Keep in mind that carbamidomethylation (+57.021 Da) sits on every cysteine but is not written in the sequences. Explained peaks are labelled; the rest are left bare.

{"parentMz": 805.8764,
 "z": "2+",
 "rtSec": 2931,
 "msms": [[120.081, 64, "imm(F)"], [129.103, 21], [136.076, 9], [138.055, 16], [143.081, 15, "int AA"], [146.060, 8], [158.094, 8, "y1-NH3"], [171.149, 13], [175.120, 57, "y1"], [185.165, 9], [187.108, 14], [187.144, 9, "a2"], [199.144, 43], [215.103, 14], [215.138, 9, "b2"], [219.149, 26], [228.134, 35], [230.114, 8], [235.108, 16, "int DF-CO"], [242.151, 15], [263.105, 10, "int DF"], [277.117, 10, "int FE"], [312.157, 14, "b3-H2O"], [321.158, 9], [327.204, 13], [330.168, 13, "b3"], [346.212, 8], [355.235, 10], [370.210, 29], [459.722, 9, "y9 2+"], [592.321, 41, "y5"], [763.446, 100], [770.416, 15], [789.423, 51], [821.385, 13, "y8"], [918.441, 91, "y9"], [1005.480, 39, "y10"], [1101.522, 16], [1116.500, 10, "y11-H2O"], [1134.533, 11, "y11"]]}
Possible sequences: {"LTDFESPGGDAAFQR": "99%"}
PTMs: none
Precursor neutral mass: 1609.738 Da

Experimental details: Sample source (organism): Arabidopsis thaliana. Sample conditions: material: seedlings; time: 10 days growth; medium: liquid half-strength Murashige and Skoog with 1% sucrose; extract: microsomal fraction, anti-GFP immunoprecipitation. Enzyme used for proteolysis: trypsin. Precursors were fragmented using HCD; instrument: Q Exactive HF.